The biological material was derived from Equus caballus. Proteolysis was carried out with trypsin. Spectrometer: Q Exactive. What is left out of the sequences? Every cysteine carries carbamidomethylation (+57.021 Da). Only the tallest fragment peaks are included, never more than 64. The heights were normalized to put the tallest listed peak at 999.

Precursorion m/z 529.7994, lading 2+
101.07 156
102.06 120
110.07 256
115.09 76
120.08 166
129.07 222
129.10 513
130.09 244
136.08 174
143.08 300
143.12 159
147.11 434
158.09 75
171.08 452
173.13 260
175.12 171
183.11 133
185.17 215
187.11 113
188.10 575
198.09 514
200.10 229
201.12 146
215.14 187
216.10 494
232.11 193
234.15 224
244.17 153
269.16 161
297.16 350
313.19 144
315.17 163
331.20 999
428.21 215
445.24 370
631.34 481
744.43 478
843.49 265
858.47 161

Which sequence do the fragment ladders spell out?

Precursor: m/z 529.7994; charge: 2+; neutral mass: 1057.584 Da.

y ions read from the C-terminal end; the starting point is water plus a proton (19.018):
y1 147.11: +128.09 = K
y2 234.15: +87.04 = S
y3 331.20: +97.05 = P
y4 445.24: +114.04 = N
y6 631.34: +186.10 = a mass that would fit S + V
y7 744.43: +113.09 = L/I
y8 843.49: +99.06 = V
Subtracting the last y ion from MH+: 215.10 = a mass that would fit N + T, or Q + S

We read the b series from the N-terminus, starting from a proton (1.007):
b2 216.10: +215.09 = a mass that would fit N + T, or Q + S
b3 315.17: +99.07 = V

From these steps alone: <215.09>VL<186.10>NPSK. I and L are not distinguished.

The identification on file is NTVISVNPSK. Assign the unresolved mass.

NT accounts for the 215.09 gap (calc. 215.091).
SV accounts for the 186.10 gap (calc. 186.100).
Total: 1057.577 Da calculated, 1057.584 Da from the precursor.

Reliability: almost certain, 99%
Assignments:
* 129.10 = y1-H2O
* 130.09 = y1-NH3
* 147.11 = y1
* 173.13 = TV-CO internal
* 183.11 = TV-H2O internal
* 187.11 = SV internal
* 188.10 = a2
* 198.09 = b2-H2O
* 201.12 = TV internal
* 216.10 = b2
* 234.15 = y2
* 297.16 = b3-H2O
* 313.19 = y3-H2O
* 315.17 = b3
* 331.20 = y3
* 428.21 = y4-NH3
* 445.24 = y4
* 631.34 = y6
* 744.43 = y7
* 843.49 = y8